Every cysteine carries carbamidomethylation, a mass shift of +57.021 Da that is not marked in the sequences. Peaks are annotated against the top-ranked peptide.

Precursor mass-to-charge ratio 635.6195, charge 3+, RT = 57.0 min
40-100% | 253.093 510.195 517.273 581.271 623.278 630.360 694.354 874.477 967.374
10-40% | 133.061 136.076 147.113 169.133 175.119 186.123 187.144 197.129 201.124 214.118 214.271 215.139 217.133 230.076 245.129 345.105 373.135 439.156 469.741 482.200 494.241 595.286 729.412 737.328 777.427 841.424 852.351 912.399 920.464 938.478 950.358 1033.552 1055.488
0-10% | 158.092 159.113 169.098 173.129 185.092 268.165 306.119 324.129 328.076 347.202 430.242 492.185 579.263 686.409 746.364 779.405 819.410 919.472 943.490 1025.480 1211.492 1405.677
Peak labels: y1-NH3 158.092, int LS-CO 173.129, y1 175.119, int LS 201.124, int PF-CO 217.133, int ND 230.076, int PF 245.129, b2 253.093, b3-H2O 306.119, b3 324.129, int NDD 345.105, y3 347.202, int DADA 373.135, y4-CH4SO 430.242, b4 439.156, y8++ 469.741, a5 482.200, b5-H2O 492.185, y4 494.241, b5 510.195, y5-CH4SO 517.273, y5 581.271, a6 595.286, b6 623.278, y6-CH4SO 630.360, y6 694.354, b7 737.328, y7-CH4SO 777.427, y7 841.424, b8 852.351, y8-CH4SO 874.477, y8-H2O 920.464, y8 938.478, b9-NH3 950.358, b9 967.374, b11 1211.492
Best match: HDADAINDDPFLSM(+15.99)TAR, probability 99%
Modified residues: oxidation on M14
Chemical formula: C79H121N23O30S
Calculated mass: 1903.8370 Da
Error: -0.2 ppm
Intensity explained: 75%
Cleavages seen: 14 of 16
Measured neutral mass: 1903.837 Da

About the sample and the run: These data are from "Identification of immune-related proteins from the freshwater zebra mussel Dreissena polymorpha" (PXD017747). In terms of species, the sample is from Dreissena polymorpha. The sample was digested using trypsin. The measurements were made on Q Exactive HF.